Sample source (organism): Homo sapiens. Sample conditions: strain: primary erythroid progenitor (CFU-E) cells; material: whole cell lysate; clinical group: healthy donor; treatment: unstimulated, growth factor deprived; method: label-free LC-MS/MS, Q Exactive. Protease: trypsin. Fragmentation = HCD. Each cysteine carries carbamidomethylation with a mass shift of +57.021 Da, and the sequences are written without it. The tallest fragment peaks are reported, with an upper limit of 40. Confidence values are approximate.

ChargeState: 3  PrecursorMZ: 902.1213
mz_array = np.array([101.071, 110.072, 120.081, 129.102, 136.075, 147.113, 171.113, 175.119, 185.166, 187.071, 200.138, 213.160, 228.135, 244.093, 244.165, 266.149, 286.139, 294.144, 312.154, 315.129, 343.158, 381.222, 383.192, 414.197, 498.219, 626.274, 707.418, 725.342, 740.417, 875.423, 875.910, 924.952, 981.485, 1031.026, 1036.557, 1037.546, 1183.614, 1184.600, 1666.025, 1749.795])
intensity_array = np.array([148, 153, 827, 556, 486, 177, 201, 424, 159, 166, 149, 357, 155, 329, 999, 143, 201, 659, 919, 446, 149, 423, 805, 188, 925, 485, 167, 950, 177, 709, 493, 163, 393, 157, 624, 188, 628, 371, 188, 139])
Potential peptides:
1. Q(deam)TVADQVLVGSYCVFSNQGGLVHPK (0.75)
2. QTVADQVLVGSYCVFSNQGGLVHPK as its M+1 isotope (0.05)
3. QTVADQ(deam)VLVGSYCVFSNQGGLVHPK (0.05)
Protein match: Eukaryotic translation initiation factor 6 (EIF6, P56537)
Location: 140-164
Species: Homo sapiens
Fragment ions (top candidate):
244.165: y2
725.342: b7-H2O
498.219: b5-H2O
312.154: b3-H2O
120.081: Imm-F
383.192: b4-H2O
875.423: y16^2
1183.614: y11
1036.557: y10
129.102: y1-H2O
136.075: Imm-Y
626.274: b6-H2O
315.129: int(ADQ)
381.222: y3
981.485: y18^2
213.160: int(VL)
244.093: int(DQ)
171.113: int(VA)
286.139: int(VAD)
414.197: int(VADQ)
147.113: y1
707.418: y7
187.071: int(AD)
924.952: y17^2
185.166: int(VL-CO)
1031.026: y19^2
228.135: int(QV)
110.072: Imm-H
343.158: int(DQV)
200.138: int(QV-CO)
101.071: Imm-Q